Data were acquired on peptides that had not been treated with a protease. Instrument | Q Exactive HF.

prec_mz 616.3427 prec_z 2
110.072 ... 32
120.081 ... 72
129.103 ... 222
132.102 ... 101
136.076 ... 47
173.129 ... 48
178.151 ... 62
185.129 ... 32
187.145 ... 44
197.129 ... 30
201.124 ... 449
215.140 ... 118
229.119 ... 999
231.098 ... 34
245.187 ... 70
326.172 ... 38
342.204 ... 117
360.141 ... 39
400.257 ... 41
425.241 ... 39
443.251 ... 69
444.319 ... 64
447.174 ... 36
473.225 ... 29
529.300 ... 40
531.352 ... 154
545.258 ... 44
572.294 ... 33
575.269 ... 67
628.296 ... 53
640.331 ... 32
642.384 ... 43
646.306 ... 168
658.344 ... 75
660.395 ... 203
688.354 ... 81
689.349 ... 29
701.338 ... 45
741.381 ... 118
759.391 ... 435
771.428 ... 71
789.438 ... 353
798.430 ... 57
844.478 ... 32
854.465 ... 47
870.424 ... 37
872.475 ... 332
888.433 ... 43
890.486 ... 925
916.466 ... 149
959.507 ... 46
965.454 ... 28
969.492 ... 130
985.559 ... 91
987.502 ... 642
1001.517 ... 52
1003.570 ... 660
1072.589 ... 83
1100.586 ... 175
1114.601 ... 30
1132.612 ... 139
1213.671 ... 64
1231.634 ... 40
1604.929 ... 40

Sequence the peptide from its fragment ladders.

Charge 2+ and m/z 616.3427 put the neutral mass of the precursor at 1230.671 Da.

The y ions, taken from the C-terminus, build up from water plus a proton (19.018):
y1 132.102: +113.084 = L/I
y2 245.187: +113.085 = L/I
y4 444.319: +199.132 = a gap that may be A + K (this step gives no order)
y5 531.352: +87.033 = S
y6 660.395: +129.043 = E
y7 789.438: +129.043 = E
y8 890.486: +101.048 = T
y9 1003.570: +113.084 = L/I
y10 1132.612: +129.042 = E
Subtracting the last y ion from MH+: 99.07 = V

Reading the b ions from the N-terminus, with a proton (1.007) as the start:
b2 229.119: +228.112 = a gap that may be D + L/I, or E + V, or M + P (this step gives no order)
b3 342.204: +113.085 = L/I
b4 443.251: +101.047 = T
b5 572.294: +129.043 = E
b6 701.338: +129.044 = E
b8 916.466: +215.128 = a gap that may be K + S (this step gives no order)
b9 987.502: +71.036 = A
b10 1100.586: +113.084 = L/I
Final b -> MH+ less water: 113.08 = L/I

b 916.466 plus y 444.319 differs from the neutral mass plus two protons by 128.10 = K

This spectrum was matched to VEITEESKALL, which has a computed mass of 1230.671 Da. Caveat: nothing in these steps tells L from I.

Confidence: high
Interpreted peaks: y1 132.10, y2 245.19, y4 444.32, y5 531.35, y6 660.40, y7 789.44, y8 890.49, y9 1003.57, y10 1132.61, b2 229.12, b3 342.20, b4 443.25, b5 572.29, b6 701.34, b8 916.47, b9 987.50, b10 1100.59, y6-H2O 642.38, y7-H2O 771.43, y8-H2O 872.48, y9-H2O 985.56, y10-H2O 1114.60, b4-H2O 425.24, b9-H2O 969.49, a2 201.12, a9 959.51, a10 1072.59, internal-AL 185.13, internal-IT-CO 187.15, internal-IT-H2O 197.13, internal-IT 215.14, internal-TE 231.10, internal-TEE 360.14, internal-SKAL 400.26, internal-TEES 447.17, internal-EITE 473.23